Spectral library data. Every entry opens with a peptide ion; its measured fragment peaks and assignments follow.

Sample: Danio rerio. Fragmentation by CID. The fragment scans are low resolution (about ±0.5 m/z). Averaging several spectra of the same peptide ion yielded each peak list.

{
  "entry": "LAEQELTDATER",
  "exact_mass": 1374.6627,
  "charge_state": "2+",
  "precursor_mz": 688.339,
  "mz": [240.00, 304.20, 314.20, 369.00, 371.20, 405.20, 442.20, 458.20, 476.20, 477.20, 482.20, 522.80, 538.20, 553.20, 554.20, 556.20, 571.20, 573.20, 578.20, 578.80, 579.20, 583.20, 588.20, 591.20, 592.20, 593.40, 596.20, 620.60, 625.60, 631.60, 666.40, 667.20, 670.40, 670.80, 671.40, 674.20, 677.60, 678.00, 678.80, 679.40, 679.80, 680.20, 680.80, 684.00, 684.40, 691.80, 692.40, 693.20, 767.40, 768.40, 785.40, 805.40, 806.40, 807.40, 876.80, 900.40, 934.40, 935.40, 936.40, 971.40, 1045.40, 1054.40, 1062.60, 1063.40],
  "RelativeIntensity": [14, 13, 14, 14, 13, 43, 13, 17, 64, 15, 14, 11, 13, 13, 12, 10, 27, 13, 23, 15, 13, 12, 12, 95, 25, 11, 14, 11, 35, 14, 16, 11, 18, 25, 11, 13, 24, 16, 38, 73, 77, 24, 14, 24, 12, 15, 25, 14, 20, 13, 13, 100, 35, 15, 13, 19, 46, 25, 13, 15, 12, 11, 20, 12],
  "label": ["", "y2", "b3", "", "", "y3", "b4", "y4-H2O", "y4", "y4 isotope", "", "", "", "b5-H2O", "", "", "b5", "y5-H2O", "", "", "", "", "", "y5", "y5 isotope", "", "y10++", "", "", "", "b6-H2O", "", "", "", "", "", "", "", "", "precursor-H2O++", "", "", "", "", "b6", "", "y6", "", "b7-H2O", "b7-H2O isotope", "b7", "y7", "y7 isotope", "", "", "b8", "y8", "y8 isotope", "", "b9", "y9-NH3", "b10-H2O", "y9", "y9 isotope"]
}
Conf.: secure

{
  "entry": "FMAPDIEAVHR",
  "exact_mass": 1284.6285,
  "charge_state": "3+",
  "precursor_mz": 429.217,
  "mz": [158.00, 203.00, 251.20, 253.00, 279.20, 312.20, 350.20, 362.60, 411.40, 468.80, 482.40, 495.40, 504.60, 562.20, 569.80, 611.40, 724.40],
  "RelativeIntensity": [2, 22, 15, 1, 9, 2, 2, 6, 2, 16, 5, 4, 100, 2, 11, 2, 1],
  "label": ["", "", "a2", "", "b2", "y2", "b3", "", "", "y8++", "y4", "y9-H2O++", "y9++", "b5", "y10++", "y5", "y6"]
}
Conf.: secure

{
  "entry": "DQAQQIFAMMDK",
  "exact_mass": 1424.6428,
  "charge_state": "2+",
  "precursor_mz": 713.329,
  "mz": [226.00, 243.80, 244.20, 315.00, 393.20, 394.00, 443.40, 524.20, 554.20, 593.40, 595.40, 596.20, 597.20, 601.80, 603.00, 603.40, 625.80, 627.00, 630.80, 633.00, 633.80, 634.20, 635.00, 637.40, 640.60, 642.20, 642.80, 658.60, 666.20, 667.60, 668.00, 668.40, 684.40, 685.20, 691.40, 694.80, 695.80, 696.40, 696.80, 702.80, 703.40, 705.00, 705.40, 705.80, 707.20, 742.40, 743.40, 744.20, 790.60, 826.00, 827.40, 831.40, 844.40, 847.00, 855.40, 856.60, 913.00, 983.60, 984.60, 1033.60, 1034.60, 1182.80, 1183.80, 1184.60],
  "RelativeIntensity": [24, 30, 26, 27, 40, 23, 27, 67, 27, 28, 58, 24, 25, 26, 24, 29, 28, 24, 44, 63, 43, 28, 27, 26, 60, 36, 30, 28, 27, 26, 26, 28, 43, 24, 30, 29, 48, 36, 27, 32, 30, 33, 38, 48, 34, 100, 50, 27, 24, 32, 23, 25, 40, 29, 50, 32, 34, 28, 25, 35, 32, 47, 34, 38],
  "label": ["b2-H2O", "", "b2", "b3", "y3", "", "b4", "y4", "b5-NH3", "", "y5", "", "", "", "", "", "", "", "", "", "", "", "", "", "", "", "", "", "", "", "", "", "b6", "", "", "", "", "", "", "", "", "", "", "", "", "y6", "y6 isotope", "", "", "", "", "b7", "", "", "y7", "y7 isotope", "", "y8", "", "b9", "", "y10", "y10 isotope", ""]
}
Conf.: secure

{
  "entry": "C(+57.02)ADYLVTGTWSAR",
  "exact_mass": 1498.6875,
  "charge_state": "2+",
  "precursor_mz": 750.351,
  "mz": [333.20, 334.20, 347.00, 510.20, 519.40, 613.80, 620.40, 623.40, 625.20, 676.40, 677.40, 678.40, 697.60, 701.80, 711.60, 714.40, 716.40, 722.40, 723.40, 724.60, 725.00, 730.20, 732.80, 734.00, 734.40, 737.00, 737.40, 738.60, 740.00, 741.40, 742.00, 742.40, 743.00, 743.40, 744.00, 760.40, 773.40, 778.40, 779.40, 780.40, 780.80, 805.40, 806.60, 823.40, 824.40, 862.60, 877.40, 878.40, 881.40, 881.80, 882.40, 884.80, 956.40, 963.60, 973.40, 988.00, 990.60, 991.60, 1016.60, 1017.00, 1153.80, 1167.60, 1236.60, 1268.80],
  "RelativeIntensity": [33, 17, 20, 15, 26, 17, 27, 23, 12, 15, 64, 29, 18, 15, 13, 22, 13, 39, 23, 16, 12, 14, 20, 48, 34, 16, 15, 15, 21, 78, 35, 35, 35, 28, 21, 12, 15, 100, 40, 21, 20, 23, 12, 28, 18, 12, 56, 19, 16, 17, 14, 13, 12, 13, 18, 18, 33, 18, 14, 12, 18, 12, 19, 13],
  "label": ["y3", "", "", "b4", "y4", "", "y5", "b5", "", "", "y6", "y6 isotope", "", "", "", "", "", "b6", "b6 isotope", "", "", "", "", "", "", "", "", "", "", "precursor-H2O++", "", "", "", "", "", "y7-H2O", "", "y7", "y7 isotope", "", "", "b7-H2O", "b7-H2O isotope", "b7", "b7 isotope", "", "y8", "y8 isotope", "", "", "", "", "", "", "", "", "y9", "y9 isotope", "", "", "y10", "b10", "b11-H2O", "y11"]
}
Conf.: secure

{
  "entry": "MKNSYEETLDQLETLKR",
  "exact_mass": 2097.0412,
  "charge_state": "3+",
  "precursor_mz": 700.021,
  "mz": [435.20, 435.80, 467.80, 517.40, 608.80, 646.40, 647.40, 650.60, 655.60, 656.60, 657.00, 657.40, 660.60, 662.80, 665.20, 666.00, 666.40, 670.00, 673.40, 674.00, 676.80, 679.00, 680.80, 683.40, 684.00, 688.40, 689.00, 689.60, 693.40, 694.20, 695.00, 708.00, 713.80, 729.80, 738.40, 751.60, 752.00, 753.20, 819.40, 819.80, 837.80, 854.40, 863.00, 863.40, 863.80, 864.40, 887.60, 911.00, 911.40, 912.00, 912.40, 913.00, 920.00, 920.40, 920.80, 921.40, 922.00, 927.80, 984.60, 985.00, 985.60, 1002.60, 1004.40, 1070.00],
  "RelativeIntensity": [8, 13, 8, 10, 10, 13, 13, 7, 6, 9, 7, 10, 10, 7, 9, 12, 6, 7, 7, 10, 8, 8, 6, 12, 6, 8, 8, 12, 46, 30, 13, 8, 8, 10, 6, 11, 7, 7, 13, 9, 6, 8, 19, 30, 16, 8, 13, 6, 21, 22, 9, 7, 100, 82, 37, 33, 9, 7, 9, 9, 6, 9, 6, 9],
  "label": ["", "", "", "y4", "y10++", "y5", "", "", "", "y16+++", "", "", "", "", "", "", "", "", "y11++", "", "", "", "", "", "", "", "", "", "", "", "", "", "", "", "", "", "", "", "y13++", "", "", "", "", "y14++", "", "", "y7", "", "", "", "", "", "y15++", "", "", "", "", "", "", "", "", "y8", "", ""]
}
Conf.: secure

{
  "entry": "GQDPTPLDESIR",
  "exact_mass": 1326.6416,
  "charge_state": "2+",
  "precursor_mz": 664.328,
  "mz": [284.00, 301.00, 314.00, 375.20, 398.00, 415.20, 427.20, 456.80, 457.20, 481.20, 499.20, 504.40, 505.20, 505.80, 514.20, 514.80, 558.40, 561.20, 562.80, 563.20, 571.80, 572.20, 572.80, 578.40, 597.20, 607.40, 618.40, 619.40, 621.60, 638.40, 643.00, 643.60, 646.40, 646.80, 647.40, 648.20, 651.00, 652.80, 653.40, 653.80, 654.80, 655.40, 655.80, 656.40, 656.80, 657.40, 658.00, 658.60, 659.00, 659.60, 709.40, 732.40, 824.40, 825.40, 828.60, 829.40, 830.40, 831.60, 1027.60, 1028.60, 1029.60, 1142.60, 1143.60, 1153.60],
  "RelativeIntensity": [17, 21, 10, 12, 10, 10, 11, 14, 11, 11, 26, 28, 34, 12, 49, 23, 10, 10, 12, 13, 55, 23, 14, 11, 21, 11, 13, 20, 13, 14, 10, 11, 14, 23, 13, 10, 11, 14, 15, 16, 18, 42, 75, 35, 21, 17, 10, 36, 36, 22, 11, 10, 17, 11, 12, 87, 38, 10, 100, 44, 16, 44, 23, 14],
  "label": ["b3-NH3", "b3", "", "y3", "b4", "", "", "", "", "b5-H2O", "b5", "y4", "", "", "y9++", "", "", "", "", "", "y10++", "", "", "", "", "", "", "y5", "", "", "", "", "", "", "", "", "", "", "", "", "", "precursor-H2O++", "", "", "", "", "", "", "", "", "b7", "y6", "b8", "b8 isotope", "", "y7", "y7 isotope", "", "y9", "y9 isotope", "", "y10", "y10 isotope", "b11"]
}
Conf.: secure